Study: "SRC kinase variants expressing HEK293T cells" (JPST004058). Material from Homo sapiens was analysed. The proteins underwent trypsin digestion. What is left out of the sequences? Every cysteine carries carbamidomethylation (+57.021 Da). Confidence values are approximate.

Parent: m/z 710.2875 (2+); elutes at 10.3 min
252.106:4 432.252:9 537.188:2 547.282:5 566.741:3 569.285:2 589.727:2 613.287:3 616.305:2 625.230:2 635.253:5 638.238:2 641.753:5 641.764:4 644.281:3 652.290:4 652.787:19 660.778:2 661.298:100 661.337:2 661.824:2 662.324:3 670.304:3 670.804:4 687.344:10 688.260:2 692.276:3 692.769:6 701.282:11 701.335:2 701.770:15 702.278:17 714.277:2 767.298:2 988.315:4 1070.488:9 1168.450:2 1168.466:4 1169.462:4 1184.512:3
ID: HNGPNDAS[Phospho]DGTVR
Confidence: near certain
Chemical formula: C52H83N20O25P
Calculated mass: 1418.5576 Da
Precursor mass error: +2.0 ppm
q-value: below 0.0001
From protein: Heterogeneous nuclear ribonucleoprotein H3 (HNRNPH3, P31942)
Residues: 7-19
Measured neutral mass: 1418.560 Da
Order not fixed by the main ion series: G3-D6, G10-R13
Assigned peaks:
- 661.298: prec-H3PO4 2+
- 702.278: prec-NH3 2+ isotope
- 701.770: prec-NH3 2+
- 701.282: prec-H2O 2+
- 687.344: y7-H3PO4
- 1070.488: y11-H3PO4
- 432.252: y4
- 547.282: y5
- 641.753: y12 2+
- 635.253: b6
- 1169.462: y11 isotope
- 988.315: b9
- 1168.466: y11
- 252.106: b2
- 1184.512: y12-H3PO4
- 616.305: y6-H3PO4
- 714.277: y6
- 767.298: y7-H2O